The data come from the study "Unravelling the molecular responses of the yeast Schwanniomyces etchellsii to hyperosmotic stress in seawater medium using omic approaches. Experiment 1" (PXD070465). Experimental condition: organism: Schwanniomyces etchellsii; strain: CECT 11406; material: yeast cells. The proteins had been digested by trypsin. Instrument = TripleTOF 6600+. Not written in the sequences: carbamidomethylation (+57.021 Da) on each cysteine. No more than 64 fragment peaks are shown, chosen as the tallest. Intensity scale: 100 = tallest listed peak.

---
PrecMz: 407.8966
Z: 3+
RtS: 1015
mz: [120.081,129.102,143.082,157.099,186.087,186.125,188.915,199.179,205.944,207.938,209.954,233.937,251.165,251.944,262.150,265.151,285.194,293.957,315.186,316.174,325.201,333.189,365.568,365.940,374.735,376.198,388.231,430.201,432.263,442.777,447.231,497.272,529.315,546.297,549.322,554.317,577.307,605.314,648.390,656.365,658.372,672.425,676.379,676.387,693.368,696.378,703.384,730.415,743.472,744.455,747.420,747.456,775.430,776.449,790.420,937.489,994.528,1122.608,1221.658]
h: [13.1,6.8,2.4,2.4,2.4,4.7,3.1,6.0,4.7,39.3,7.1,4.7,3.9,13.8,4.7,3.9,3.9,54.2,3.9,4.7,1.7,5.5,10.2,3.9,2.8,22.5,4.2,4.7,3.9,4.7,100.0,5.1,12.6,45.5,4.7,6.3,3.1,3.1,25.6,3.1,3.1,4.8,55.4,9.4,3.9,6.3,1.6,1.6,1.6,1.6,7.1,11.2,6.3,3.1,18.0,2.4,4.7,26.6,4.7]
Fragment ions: [(262.150, "y2"), (376.198, "y3"), (447.231, "y4"), (546.297, "y5"), (693.368, "y6"), (790.420, "y7"), (937.489, "y8"), (1122.608, "y10"), (157.099, "b2"), (285.194, "b3"), (432.263, "b4"), (529.315, "b5"), (676.379, "b6"), (388.231, "b7++"), (430.201, "y4-NH3"), (658.372, "b6-H2O"), (129.102, "a2"), (648.390, "a6"), (186.087, "internal-AN"), (186.125, "internal-GK"), (120.081, "immonium F")]
Best candidate: VGKFPFVANSR (very high)
Modified residues: none
Formula: C57H88N16O14
Calculated mass: 1220.6666 Da
Precursor neutral mass: 1220.668 Da
Order not fixed by the main ion series: S10-R11